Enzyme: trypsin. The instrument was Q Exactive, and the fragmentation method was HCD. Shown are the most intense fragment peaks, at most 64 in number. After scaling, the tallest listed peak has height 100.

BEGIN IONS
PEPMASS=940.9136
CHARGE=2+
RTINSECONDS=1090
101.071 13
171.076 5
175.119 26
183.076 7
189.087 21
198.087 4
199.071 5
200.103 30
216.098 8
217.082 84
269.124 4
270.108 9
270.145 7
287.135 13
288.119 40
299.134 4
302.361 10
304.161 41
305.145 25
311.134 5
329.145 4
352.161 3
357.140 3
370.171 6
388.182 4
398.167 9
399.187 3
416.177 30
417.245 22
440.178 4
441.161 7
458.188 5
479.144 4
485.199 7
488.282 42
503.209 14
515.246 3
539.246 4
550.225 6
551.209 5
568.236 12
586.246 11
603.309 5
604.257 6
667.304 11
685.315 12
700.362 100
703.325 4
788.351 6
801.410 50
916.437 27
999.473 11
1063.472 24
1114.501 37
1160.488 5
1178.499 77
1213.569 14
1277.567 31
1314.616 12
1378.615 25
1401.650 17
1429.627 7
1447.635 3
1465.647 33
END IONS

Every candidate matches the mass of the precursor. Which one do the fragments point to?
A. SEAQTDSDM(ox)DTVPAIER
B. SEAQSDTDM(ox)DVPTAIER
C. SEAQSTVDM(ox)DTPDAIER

C, sequence SEAQSTVDM(ox)DTPDAIER. Totals of matched b and y ions: 8 for A, 10 for B and 19 for C.

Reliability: 99%
Matched peaks:
- y1, 175.119
- y2, 304.161
- y3, 417.245
- y4, 488.282
- y5, 603.309
- y6, 700.362
- y7, 801.410
- y8, 916.437
- y9, 1063.472
- y10, 1178.499
- y11, 1277.567
- y12, 1378.615
- y13, 1465.647
- b2, 217.082
- b3, 288.119
- b4, 416.177
- b5, 503.209
- b6, 604.257
- b7, 703.325
- y2-NH3, 287.135
- y9-CH4SO, 999.473
- y10-CH4SO, 1114.501
- y10-H2O, 1160.488
- y11-CH4SO, 1213.569
- y12-CH4SO, 1314.616
- y13-CH4SO, 1401.650
- y13-H2O, 1447.635
- y14-H2O 2+, 788.351
- b2-H2O, 199.071
- b3-H2O, 270.108
- b4-H2O, 398.167
- b5-H2O, 485.199
- b6-H2O, 586.246
- b7-H2O, 685.315
- a2, 189.087
- a4, 388.182
- int. QS-H2O, 198.087
- int. AQ, 200.103
- int. QS, 216.098
- int. EAQ-H2O, 311.134
- int. EAQ, 329.145
- int. DM(ox)DT, 479.144
- Q immonium, 101.071